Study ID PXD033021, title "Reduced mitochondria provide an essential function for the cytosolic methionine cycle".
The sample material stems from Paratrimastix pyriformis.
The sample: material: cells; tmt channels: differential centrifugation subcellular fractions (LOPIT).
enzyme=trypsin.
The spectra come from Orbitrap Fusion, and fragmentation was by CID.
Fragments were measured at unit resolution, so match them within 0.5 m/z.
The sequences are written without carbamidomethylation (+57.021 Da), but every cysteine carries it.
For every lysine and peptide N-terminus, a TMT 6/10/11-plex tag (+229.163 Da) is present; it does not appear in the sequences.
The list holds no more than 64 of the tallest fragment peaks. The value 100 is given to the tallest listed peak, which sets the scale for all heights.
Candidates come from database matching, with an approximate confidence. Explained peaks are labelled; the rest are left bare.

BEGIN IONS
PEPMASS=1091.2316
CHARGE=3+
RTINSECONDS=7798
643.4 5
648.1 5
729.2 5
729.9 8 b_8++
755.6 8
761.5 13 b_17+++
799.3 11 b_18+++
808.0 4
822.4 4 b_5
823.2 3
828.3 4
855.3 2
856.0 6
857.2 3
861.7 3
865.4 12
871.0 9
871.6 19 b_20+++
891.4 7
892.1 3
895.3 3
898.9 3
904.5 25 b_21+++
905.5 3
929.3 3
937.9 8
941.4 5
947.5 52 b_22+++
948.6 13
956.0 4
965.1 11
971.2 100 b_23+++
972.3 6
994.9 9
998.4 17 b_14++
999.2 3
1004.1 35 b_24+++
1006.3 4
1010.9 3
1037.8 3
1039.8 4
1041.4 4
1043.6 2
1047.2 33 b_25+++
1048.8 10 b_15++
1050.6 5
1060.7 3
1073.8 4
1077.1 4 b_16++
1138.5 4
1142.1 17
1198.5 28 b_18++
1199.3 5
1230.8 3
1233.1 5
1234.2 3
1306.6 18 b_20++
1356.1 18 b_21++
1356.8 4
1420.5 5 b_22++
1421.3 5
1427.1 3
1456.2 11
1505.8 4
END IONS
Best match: NLHLDDKYPGVANVTGEISEVEAVED (confidence 0.99)
Modifications: only the fixed ones
Calculated mass: 3270.6662 Da
Error: +2.1 ppm
Matched intensity: 62%
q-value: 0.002
Specificity: one end was not made by the enzyme